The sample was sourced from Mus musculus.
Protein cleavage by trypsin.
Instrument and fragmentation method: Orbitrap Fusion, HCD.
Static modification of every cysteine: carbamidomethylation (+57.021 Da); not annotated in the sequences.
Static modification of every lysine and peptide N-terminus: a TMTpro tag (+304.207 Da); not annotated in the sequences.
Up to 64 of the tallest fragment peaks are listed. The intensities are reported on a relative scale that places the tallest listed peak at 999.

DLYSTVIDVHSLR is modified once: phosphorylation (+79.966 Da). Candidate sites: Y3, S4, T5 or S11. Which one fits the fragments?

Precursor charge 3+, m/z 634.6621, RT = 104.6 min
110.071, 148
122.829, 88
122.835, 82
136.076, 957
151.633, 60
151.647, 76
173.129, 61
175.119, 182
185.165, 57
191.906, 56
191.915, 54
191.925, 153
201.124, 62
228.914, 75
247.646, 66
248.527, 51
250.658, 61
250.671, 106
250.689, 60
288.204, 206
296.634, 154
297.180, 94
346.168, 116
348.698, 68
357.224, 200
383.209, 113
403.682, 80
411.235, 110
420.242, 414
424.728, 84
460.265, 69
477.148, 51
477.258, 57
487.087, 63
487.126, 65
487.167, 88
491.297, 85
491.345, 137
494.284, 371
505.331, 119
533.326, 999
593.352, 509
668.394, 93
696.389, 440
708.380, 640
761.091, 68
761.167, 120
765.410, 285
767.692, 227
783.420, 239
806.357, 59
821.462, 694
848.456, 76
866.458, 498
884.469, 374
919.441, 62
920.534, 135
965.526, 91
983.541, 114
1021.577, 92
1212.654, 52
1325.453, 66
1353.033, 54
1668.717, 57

The modification is assigned to S11: DLYSTVIDVHS[+79.9663]LR. Compatible with y4++ at 296.634, y5++ at 346.168 and b5+ at 884.469: S11. Not compatible: T5. Supporting ion data: y4++ at 296.634, b4+ at 783.420 and b5+ at 884.469. Fit: S11, not S4. The assignment to S11 agrees with b3+ at 696.389, b4+ at 783.420 and b5+ at 884.469, while the assignment to Y3 does not.

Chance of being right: 0.99
Peak identities:
m/z 110.071: imm H
m/z 136.076: imm Y
m/z 173.129: int. TV-CO
m/z 175.119: y1+
m/z 201.124: int. TV
m/z 247.646: y4-H3PO4++
m/z 288.204: y2+
m/z 296.634: y4++
m/z 297.180: y5-H3PO4++
m/z 346.168: y5++
m/z 357.224: y3-H3PO4+
m/z 403.682: y6++
m/z 411.235: y7-H3PO4++
m/z 420.242: b1+
m/z 494.284: y4-H3PO4+
m/z 505.331: a2+
m/z 533.326: b2+
m/z 593.352: y5-H3PO4+
m/z 668.394: a3+
m/z 696.389: b3+
m/z 708.380: y6-H3PO4+
m/z 765.410: b4-H2O+
m/z 783.420: b4+
m/z 806.357: y6+
m/z 821.462: y7-H3PO4+
m/z 866.458: b5-H2O+
m/z 884.469: b5+
m/z 919.441: y7+
m/z 920.534: y8-H3PO4+
m/z 965.526: b6-H2O+
m/z 983.541: b6+
m/z 1021.577: y9-H3PO4+